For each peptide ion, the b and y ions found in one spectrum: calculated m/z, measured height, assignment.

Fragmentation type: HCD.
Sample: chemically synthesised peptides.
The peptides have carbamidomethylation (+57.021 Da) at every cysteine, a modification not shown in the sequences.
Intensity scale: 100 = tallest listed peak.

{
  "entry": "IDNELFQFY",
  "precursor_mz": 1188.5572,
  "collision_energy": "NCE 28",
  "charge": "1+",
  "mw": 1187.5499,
  "m_z": [182.081,329.150,343.161,457.208,472.204,585.288,604.277,732.356,860.415,1007.483],
  "y": [15,15,12,10,100,38,8,31,31,36],
  "ion": ["y(1)","y(2)","b(3)","y(3)","b(4)","b(5)","y(4)","b(6)","b(7)","b(8)"]
}

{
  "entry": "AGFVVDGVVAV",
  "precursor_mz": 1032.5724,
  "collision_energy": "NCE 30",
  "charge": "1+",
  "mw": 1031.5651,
  "m_z": [189.123,276.134,288.192,375.203,474.271,589.298,646.320,745.388,844.456],
  "y": [5,71,8,94,39,22,100,63,10],
  "ion": ["y(2)","b(3)","y(3)","b(4)","b(5)","b(6)","b(7)","b(8)","b(9)"]
}

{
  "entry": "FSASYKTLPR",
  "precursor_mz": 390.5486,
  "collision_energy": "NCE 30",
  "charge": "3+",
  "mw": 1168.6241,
  "m_z": [175.119,235.108,272.172,307.703,385.256,389.235,432.751,468.269,486.303,511.785,614.398,777.462,864.494],
  "y": [13,10,29,16,19,18,40,36,100,90,50,25,27],
  "ion": ["y(1)","b(2)","y(2)","y(5)^2","y(3)","y(6)^2","y(7)^2","y(8)^2","y(4)","y(9)^2","y(5)","y(6)","y(7)"]
}

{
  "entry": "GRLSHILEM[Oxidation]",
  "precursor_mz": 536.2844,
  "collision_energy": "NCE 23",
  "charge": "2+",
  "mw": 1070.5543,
  "m_z": [166.053,214.130,295.096,327.214,332.698,389.240,408.180,414.246,453.761,521.264,551.305,658.323,664.389,745.355,777.473,858.439,906.516],
  "y": [37,2,43,2,11,21,43,6,100,13,29,6,64,2,78,2,33],
  "ion": ["y(1)","b(2)","y(2)","b(3)","b(6)^2","b(7)^2","y(3)","b(4)","b(8)^2","y(4)","b(5)","y(5)","b(6)","y(6)","b(7)","y(7)","b(8)"]
}

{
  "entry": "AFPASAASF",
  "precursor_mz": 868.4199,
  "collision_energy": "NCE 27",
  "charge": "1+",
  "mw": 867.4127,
  "m_z": [219.113,253.118,316.166,387.203,395.193,474.235,482.225,545.272,553.262,616.309,650.314,703.341,797.383],
  "y": [4,5,14,11,2,12,9,23,1,25,100,12,3],
  "ion": ["b(2)","y(2)","b(3)","b(4)","y(4)","b(5)","y(5)","b(6)","y(6)","b(7)","y(7)","b(8)","y(8)"]
}

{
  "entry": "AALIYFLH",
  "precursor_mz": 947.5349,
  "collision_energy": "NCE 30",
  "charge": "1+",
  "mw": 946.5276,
  "m_z": [143.081,156.077,256.166,269.161,369.250,416.229,532.313,579.293,679.381,692.377,792.465,805.461],
  "y": [5,100,98,60,64,48,33,35,34,12,11,5],
  "ion": ["b(2)","y(1)","b(3)","y(2)","b(4)","y(3)","b(5)","y(4)","b(6)","y(5)","b(7)","y(6)"]
}

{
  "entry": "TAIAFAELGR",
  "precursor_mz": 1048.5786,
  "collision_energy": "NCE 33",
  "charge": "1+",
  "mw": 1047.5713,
  "m_z": [173.092,175.119,232.140,286.176,345.224,357.213,474.267,504.282,545.304,575.319,692.373,704.361,763.410,817.445,874.467,876.494,947.531],
  "y": [23,78,25,69,100,72,21,38,19,30,12,31,13,7,2,7,10],
  "ion": ["b(2)","y(1)","y(2)","b(3)","y(3)","b(4)","y(4)","b(5)","y(5)","b(6)","y(6)","b(7)","y(7)","b(8)","b(9)","y(8)","y(9)"]
}

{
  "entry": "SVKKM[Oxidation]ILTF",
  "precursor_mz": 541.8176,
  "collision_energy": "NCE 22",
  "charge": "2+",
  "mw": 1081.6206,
  "m_z": [166.086,187.108,267.134,408.754,448.767,459.278,816.501],
  "y": [50,50,100,25,50,100,75],
  "ion": ["y(1)","b(2)","y(2)","b(7)^2","y(7)^2","b(8)^2","b(7)"]
}

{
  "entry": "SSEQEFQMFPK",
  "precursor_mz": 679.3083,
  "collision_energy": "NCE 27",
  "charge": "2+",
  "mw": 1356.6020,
  "m_z": [147.113,175.071,244.166,304.114,391.234,432.173,522.274,527.755,561.215,592.276,650.333,708.284,797.401,836.342,926.444,967.383,1054.503,1114.451,1183.545],
  "y": [12,18,100,9,49,11,28,6,14,3,34,6,74,5,78,9,56,9,17],
  "ion": ["y(1)","b(2)","y(2)","b(3)","y(3)","b(4)","y(4)","y(8)^2","b(5)","y(9)^2","y(5)","b(6)","y(6)","b(7)","y(7)","b(8)","y(8)","b(9)","y(9)"]
}

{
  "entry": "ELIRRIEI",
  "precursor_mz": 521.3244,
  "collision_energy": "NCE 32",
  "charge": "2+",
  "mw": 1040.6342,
  "m_z": [132.102,243.134,400.261,455.777,456.803,512.319],
  "y": [20,40,40,80,60,100],
  "ion": ["y(1)","b(2)","y(6)^2","b(7)^2","y(7)^2","b(4)"]
}